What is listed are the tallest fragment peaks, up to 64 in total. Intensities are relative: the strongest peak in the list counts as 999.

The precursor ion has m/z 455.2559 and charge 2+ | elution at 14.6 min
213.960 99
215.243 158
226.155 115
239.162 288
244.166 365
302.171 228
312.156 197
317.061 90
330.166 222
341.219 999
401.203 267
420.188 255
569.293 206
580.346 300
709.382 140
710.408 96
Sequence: K[Lactyl]EAPAPPK (75%)
Matched peaks:
y3 341.219
y2 244.166
y6 580.346
b3 401.203
a2 302.171
b2 330.166
b5 569.293
b2-H2O 312.156
y7 709.382
y2-H2O 226.155

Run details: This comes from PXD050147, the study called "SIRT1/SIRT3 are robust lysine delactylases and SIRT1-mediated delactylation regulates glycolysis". The sample comes from Homo sapiens. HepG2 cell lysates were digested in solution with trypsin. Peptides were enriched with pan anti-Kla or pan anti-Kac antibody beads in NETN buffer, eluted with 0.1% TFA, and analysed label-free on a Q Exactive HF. The protease here was trypsin. Fragment spectra were generated by HCD and measured on Q Exactive HF.